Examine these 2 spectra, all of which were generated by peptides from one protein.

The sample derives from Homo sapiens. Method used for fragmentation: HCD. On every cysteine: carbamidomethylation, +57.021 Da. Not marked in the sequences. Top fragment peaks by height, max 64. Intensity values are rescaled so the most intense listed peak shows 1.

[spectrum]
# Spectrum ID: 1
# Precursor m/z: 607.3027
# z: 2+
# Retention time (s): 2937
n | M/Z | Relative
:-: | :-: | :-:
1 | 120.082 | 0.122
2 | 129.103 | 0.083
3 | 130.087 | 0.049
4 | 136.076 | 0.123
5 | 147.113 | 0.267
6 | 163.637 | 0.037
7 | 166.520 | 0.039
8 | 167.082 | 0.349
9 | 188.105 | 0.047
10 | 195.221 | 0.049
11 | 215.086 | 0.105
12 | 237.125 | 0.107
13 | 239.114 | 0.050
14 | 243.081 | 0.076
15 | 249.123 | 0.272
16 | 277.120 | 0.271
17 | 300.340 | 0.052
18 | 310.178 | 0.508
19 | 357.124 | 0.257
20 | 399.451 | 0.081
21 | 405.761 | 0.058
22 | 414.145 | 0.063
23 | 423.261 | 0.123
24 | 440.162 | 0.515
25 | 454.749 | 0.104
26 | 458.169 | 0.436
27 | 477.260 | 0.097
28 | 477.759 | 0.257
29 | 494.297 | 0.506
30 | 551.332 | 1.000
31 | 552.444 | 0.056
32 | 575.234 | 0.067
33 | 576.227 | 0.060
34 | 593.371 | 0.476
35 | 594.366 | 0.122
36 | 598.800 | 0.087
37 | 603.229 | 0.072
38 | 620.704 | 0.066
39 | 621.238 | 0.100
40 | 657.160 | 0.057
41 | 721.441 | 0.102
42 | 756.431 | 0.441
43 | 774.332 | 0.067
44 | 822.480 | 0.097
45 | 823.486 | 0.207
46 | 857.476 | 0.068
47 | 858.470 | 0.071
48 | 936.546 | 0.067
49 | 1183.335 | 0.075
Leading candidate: [-17.0265]-QMNTYVALYK
Estimated probability: 0.99
Assigned peaks: 129.103 -> y1-H2O, 130.087 -> y1-NH3, 136.076 -> Y immonium, 147.113 -> y1, 215.086 -> a2, 243.081 -> b2, 310.178 -> y2, 357.124 -> b3, 423.261 -> y3, 440.162 -> b4-H2O, 458.169 -> b4, 477.260 -> y8-H2O++, 477.759 -> y8-NH3++, 494.297 -> y4, 593.371 -> y5, 603.229 -> b5-H2O, 621.238 -> b5, 756.431 -> y6, 857.476 -> y7

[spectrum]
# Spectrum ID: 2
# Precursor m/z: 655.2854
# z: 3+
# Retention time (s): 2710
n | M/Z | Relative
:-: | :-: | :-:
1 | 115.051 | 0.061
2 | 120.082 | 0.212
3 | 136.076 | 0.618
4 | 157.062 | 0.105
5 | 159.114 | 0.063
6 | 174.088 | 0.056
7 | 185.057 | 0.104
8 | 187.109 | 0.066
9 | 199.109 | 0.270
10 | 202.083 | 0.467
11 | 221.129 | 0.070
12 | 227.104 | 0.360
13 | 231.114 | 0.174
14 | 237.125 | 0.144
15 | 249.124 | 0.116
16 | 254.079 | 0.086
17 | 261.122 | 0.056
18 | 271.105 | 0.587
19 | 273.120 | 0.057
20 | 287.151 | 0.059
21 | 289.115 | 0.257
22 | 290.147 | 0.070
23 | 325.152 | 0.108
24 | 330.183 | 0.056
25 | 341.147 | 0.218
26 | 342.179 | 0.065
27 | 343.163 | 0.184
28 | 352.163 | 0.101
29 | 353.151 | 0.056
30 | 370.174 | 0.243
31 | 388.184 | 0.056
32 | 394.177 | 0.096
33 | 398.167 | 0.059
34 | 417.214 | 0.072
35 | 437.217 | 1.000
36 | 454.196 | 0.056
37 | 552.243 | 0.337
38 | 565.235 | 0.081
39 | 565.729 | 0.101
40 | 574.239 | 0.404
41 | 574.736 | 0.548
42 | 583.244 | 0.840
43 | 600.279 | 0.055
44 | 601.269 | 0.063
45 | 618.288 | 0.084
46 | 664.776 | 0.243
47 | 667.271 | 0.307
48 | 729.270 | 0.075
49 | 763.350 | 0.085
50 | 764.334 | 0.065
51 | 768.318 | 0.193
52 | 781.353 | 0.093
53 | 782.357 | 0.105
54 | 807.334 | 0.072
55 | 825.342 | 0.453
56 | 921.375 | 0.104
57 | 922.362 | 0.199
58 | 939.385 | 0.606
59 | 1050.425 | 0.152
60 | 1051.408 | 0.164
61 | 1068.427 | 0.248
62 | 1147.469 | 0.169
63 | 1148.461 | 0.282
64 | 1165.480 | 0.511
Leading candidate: SNSVFTYPENGTDDFRD
Estimated probability: 0.99
Assigned peaks: 120.082 -> F immonium, 136.076 -> Y immonium, 159.114 -> int SV-CO, 174.088 -> a2, 185.057 -> b2-NH3, 187.109 -> int SV, 199.109 -> int PE-CO, 202.083 -> b2, 221.129 -> int FT-CO, 227.104 -> int PE, 231.114 -> int FT-H2O, 249.124 -> int FT, 261.122 -> a3, 271.105 -> b3-H2O, 273.120 -> y2-NH3, 289.115 -> b3, 290.147 -> y2, 341.147 -> int PEN, 370.174 -> b4-H2O, 388.184 -> b4, 398.167 -> int PENG, 437.217 -> y3, 552.243 -> y4, 574.239 -> y10-H2O++, 574.736 -> y10-NH3++, 583.244 -> y10++, 618.288 -> b6-H2O, 664.776 -> y11++, 667.271 -> y5, 768.318 -> y6, 781.353 -> b7-H2O, 807.334 -> y7-H2O, 825.342 -> y7, 921.375 -> y8-H2O, 922.362 -> y8-NH3, 939.385 -> y8, 1050.425 -> y9-H2O, 1051.408 -> y9-NH3, 1068.427 -> y9, 1147.469 -> y10-H2O, 1148.461 -> y10-NH3, 1165.480 -> y10

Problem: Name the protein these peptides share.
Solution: SH3 and cysteine-rich domain-containing protein (STAC, Q99469).

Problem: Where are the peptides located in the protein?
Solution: SNSVFTYPENGTDDFRD (253-269), QMNTYVALYK (286-295).

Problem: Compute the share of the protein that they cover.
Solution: covered=27; length=402 residues; coverage=7%